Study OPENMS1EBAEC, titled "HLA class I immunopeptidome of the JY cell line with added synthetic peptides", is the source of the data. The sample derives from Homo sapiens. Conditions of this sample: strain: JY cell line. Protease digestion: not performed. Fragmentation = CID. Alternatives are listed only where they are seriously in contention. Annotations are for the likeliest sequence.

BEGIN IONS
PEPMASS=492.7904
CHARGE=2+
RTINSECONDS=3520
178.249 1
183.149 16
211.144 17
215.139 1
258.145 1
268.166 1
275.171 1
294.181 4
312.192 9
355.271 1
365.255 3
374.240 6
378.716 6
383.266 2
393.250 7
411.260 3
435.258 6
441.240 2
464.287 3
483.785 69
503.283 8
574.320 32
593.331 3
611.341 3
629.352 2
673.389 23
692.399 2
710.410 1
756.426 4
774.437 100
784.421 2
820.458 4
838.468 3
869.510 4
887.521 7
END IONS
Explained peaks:
ion	m/z
y2 +QK	275.171
y3 +V	374.240
y4 +E	503.283
y5 +A	574.320
y6 +V	673.389
y7 +T	774.437
y8 +L	887.521
b2 +PL	211.144
b3 +T	312.192
b4 +V	411.260
b6 +AE	611.341
b7 +V	710.410
b8 +Q	838.468
y2-17	258.145
y7-18	756.426
y7-18^2	378.716
y8-18	869.510
y8-18^2	435.258
b3-18	294.181
b4-18	393.250
b5-18	464.287
b6-18	593.331
b7-18	692.399
b8-18	820.458
a2	183.149
a4	383.266
prec-18^2	483.785
int LT	215.139
Ranking:
1. PLTVAEVQK (prob. 0.99)
Mods: none; Formula: C44H77N11O14; Calculated mass: 983.5651 Da; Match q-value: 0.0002; Protein: Mesothelin (MSLN, Q13421); Residues: 541-549; Precursor neutral mass: 983.566 Da